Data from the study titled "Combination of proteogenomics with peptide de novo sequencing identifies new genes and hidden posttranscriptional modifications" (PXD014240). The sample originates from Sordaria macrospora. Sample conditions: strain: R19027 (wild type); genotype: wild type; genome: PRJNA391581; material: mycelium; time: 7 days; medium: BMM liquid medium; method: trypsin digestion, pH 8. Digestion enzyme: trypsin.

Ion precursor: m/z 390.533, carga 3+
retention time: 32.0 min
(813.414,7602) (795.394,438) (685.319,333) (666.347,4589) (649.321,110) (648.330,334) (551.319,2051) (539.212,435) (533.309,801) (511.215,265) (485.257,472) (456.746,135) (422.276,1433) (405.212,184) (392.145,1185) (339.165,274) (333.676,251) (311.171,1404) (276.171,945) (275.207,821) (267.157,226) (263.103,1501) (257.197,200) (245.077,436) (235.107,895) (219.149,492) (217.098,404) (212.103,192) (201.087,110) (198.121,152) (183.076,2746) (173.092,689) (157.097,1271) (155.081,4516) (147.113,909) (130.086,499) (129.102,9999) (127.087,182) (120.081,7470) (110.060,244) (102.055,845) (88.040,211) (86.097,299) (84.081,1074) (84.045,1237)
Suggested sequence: EAGVFDEFKK
How sure: 0.99
Calculated mass: 1168.5764 Da
From protein: FAD-binding domain-containing protein (SMACR_07205, A0A8S8ZFW2)
Location: 62-71
Organism: Sordaria macrospora
Neutral mass: 1168.577 Da
Peak labels: Imm-E-H2O at 84.045 | Imm-K-NH3 at 84.081 | Imm-D at 88.040 | a1+ at 102.055 | Imm-F at 120.081 | y1-H2O+ at 129.102 | y1-NH3+ at 130.086 | y1+ at 147.113 | int(GV) at 157.097 | a2+ at 173.092 | b2-H2O+ at 183.076 | b2+ at 201.087 | int(FD-CO) at 235.107 | int(DE) at 245.077 | y2-H2O+ at 257.197 | int(FD) at 263.103 | y4-H2O++ at 267.157 | y2+ at 275.207 | int(FK) at 276.171 | y5++ at 333.676 | b4-H2O+ at 339.165 | int(FDE) at 392.145 | int(EFK) at 405.212 | y3+ at 422.276 | y7++ at 456.746 | y8++ at 485.257 | y4-H2O+ at 533.309 | int(FDEF) at 539.212 | y4+ at 551.319 | y5-H2O+ at 648.330 | y5-NH3+ at 649.321 | y5+ at 666.347 | y6+ at 813.414